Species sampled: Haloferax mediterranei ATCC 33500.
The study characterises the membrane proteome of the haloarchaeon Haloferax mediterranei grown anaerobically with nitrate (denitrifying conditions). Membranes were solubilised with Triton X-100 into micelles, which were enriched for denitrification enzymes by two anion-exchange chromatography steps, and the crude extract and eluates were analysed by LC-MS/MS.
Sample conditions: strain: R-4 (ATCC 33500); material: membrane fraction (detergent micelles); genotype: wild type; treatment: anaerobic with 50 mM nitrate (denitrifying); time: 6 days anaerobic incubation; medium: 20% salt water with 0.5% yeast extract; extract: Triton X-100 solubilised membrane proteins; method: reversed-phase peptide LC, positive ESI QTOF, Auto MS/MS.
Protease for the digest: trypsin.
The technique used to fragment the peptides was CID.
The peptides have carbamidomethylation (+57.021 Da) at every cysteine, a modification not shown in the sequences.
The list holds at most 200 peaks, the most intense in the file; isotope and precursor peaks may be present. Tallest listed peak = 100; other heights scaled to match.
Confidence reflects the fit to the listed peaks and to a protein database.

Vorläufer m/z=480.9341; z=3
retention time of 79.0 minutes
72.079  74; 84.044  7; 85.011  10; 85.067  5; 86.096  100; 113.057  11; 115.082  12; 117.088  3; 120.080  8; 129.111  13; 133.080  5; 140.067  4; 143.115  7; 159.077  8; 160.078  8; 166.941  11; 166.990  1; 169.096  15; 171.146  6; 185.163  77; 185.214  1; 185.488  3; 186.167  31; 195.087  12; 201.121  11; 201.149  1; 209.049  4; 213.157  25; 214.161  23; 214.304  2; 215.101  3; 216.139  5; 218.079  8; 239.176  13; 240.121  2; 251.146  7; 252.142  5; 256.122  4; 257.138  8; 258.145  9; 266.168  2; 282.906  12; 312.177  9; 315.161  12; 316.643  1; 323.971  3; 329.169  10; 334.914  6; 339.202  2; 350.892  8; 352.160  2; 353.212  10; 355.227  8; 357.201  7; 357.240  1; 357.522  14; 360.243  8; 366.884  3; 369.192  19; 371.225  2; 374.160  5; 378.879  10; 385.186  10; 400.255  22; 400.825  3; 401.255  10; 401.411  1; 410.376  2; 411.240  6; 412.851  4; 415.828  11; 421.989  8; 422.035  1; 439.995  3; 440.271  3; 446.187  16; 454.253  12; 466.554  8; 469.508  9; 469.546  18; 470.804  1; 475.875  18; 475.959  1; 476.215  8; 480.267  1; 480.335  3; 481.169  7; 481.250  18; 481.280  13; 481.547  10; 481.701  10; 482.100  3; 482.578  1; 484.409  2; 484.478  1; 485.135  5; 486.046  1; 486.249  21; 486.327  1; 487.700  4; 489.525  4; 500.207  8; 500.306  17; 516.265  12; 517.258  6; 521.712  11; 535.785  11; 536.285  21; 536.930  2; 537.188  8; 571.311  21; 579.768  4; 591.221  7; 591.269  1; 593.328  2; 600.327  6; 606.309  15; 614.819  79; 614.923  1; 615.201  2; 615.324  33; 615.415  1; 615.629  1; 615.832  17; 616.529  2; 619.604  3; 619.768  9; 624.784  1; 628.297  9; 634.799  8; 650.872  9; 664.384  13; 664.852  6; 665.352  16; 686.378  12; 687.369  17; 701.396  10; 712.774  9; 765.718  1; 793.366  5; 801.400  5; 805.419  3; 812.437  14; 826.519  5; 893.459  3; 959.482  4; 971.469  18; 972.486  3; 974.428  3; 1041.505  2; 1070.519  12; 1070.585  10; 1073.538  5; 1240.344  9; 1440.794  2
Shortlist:
- LVSAVGLDGIFGHR: 99%
Modified residues: none
Calculated monoisotopic mass: 1439.7885 Da
Precursor mass error: -5.6 ppm
Cleavages seen: 10 of 13
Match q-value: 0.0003
Organism: Haloferax mediterranei
Observed mass: 1439.780 Da
Residues the ladder does not order: L1-V2, G6-L7, H13-R14
Explained peaks:
ion	m/z
immonium V	72.079
immonium L/I	86.096
immonium F	120.080
immonium R	129.111
internal-SA	159.077
a2	185.163
internal-GH	195.087
b2	213.157
internal-VSA	258.145
y2	312.177
b4-H2O	353.212
y3	369.192
b4	371.225
y9(2+)	486.249
y4	516.265
y10(2+)	535.785
y11(2+)	571.311
y12-NH3(2+)	606.309
y12(2+)	614.819
y12(2+) 13C	615.324
y12(2+) 13C2	615.832
y6	686.378
y7	801.400
b9	812.437
y10	1070.585
prec	1440.794